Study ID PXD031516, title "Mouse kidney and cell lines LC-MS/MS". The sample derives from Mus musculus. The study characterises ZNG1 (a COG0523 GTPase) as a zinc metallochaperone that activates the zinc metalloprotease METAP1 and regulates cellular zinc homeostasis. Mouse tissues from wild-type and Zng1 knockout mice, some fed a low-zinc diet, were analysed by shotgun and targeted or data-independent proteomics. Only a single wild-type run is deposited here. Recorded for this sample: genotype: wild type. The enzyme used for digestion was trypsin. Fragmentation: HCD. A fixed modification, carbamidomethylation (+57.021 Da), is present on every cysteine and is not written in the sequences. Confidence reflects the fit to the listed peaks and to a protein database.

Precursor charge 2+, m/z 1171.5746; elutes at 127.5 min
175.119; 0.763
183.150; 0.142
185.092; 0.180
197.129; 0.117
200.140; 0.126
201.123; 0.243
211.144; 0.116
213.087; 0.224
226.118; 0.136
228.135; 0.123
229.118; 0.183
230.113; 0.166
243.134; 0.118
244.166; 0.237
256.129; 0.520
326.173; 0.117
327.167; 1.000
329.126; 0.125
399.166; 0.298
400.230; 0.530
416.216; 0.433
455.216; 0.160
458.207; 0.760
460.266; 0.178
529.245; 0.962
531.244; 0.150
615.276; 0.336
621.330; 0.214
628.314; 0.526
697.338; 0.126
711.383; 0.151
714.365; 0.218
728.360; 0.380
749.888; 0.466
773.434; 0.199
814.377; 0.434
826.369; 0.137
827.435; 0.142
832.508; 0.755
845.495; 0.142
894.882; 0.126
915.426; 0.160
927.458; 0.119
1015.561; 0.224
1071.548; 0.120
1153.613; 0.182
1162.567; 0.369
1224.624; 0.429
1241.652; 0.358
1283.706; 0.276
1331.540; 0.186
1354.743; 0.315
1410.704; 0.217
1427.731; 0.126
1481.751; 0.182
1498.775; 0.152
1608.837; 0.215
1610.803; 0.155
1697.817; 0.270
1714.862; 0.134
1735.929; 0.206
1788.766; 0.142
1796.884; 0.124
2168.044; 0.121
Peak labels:
* 175.119 = y1 +R
* 460.266 = y3 +RE
* 773.434 = y6 +LAE
* 1015.561 = y8 +LE
* 1241.652 = y10 +PE
* 621.330 = y10²⁺
* 1427.731 = y11 +W
* 714.365 = y11²⁺
* 1498.775 = y12 +A
* 749.888 = y12²⁺
* 1714.862 = y14 +SE
* 185.092 = b2 +[Acetyl]-AA
* 256.129 = b3 +A
* 327.167 = b4 +A
* 458.207 = b5 +M
* 529.245 = b6 +A
* 628.314 = b7 +V
* 915.426 = b10 +SEA
* 2168.044 = b20
* 1224.624 = y10-NH3
* 1410.704 = y11-NH3
* 1481.751 = y12-NH3
* 1610.803 = y13-NH3
* 1697.817 = y14-NH3
* 1796.884 = y15-NH3
* 697.338 = b8-H2O
* 826.369 = b9-H2O
* 228.135 = a3
* 1162.567 = p-H2O²⁺
* 243.134 = EL internal
Peptide call: [Acetyl]-AAAAMAVSEAWPELELAERER
Conf.: secure
Theoretical neutral mass: 2341.1372 Da
Bond coverage: 13 of 20
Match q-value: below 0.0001
Protein's organism: Mus musculus